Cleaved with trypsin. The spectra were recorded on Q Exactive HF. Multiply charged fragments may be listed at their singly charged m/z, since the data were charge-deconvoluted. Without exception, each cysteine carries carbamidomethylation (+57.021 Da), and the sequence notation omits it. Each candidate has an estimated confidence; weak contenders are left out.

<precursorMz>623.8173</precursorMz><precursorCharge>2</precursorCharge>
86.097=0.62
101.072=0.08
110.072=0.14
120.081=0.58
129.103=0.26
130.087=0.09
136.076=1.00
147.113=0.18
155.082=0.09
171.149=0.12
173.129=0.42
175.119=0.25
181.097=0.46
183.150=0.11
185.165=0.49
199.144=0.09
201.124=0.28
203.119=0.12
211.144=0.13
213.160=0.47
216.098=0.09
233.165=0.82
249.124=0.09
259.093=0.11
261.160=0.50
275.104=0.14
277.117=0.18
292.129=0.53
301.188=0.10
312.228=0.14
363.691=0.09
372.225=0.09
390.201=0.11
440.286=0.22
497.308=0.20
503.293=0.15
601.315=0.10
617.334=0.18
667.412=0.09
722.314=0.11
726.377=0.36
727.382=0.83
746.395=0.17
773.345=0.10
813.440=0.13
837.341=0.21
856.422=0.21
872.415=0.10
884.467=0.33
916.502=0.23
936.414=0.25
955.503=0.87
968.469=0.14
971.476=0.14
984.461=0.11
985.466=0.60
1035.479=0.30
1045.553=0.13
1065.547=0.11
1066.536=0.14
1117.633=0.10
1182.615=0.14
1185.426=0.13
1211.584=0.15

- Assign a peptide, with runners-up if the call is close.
  YQAGCGLGPPVK
Confidence in the match: 99%

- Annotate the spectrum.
  86.097 → imm. L/I
101.072 → imm. Q
129.103 → y1-H2O+
130.087 → y1-NH3+
136.076 → imm. Y
147.113 → y1+
275.104 → b2-NH3+
292.129 → b2+
440.286 → y4+
497.308 → y5+
667.412 → y7+
884.467 → y9+
955.503 → y10+
1066.536 → y11-NH3+

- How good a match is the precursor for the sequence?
  The error is +2.0 ppm relative to the theoretical m/z of 623.8161.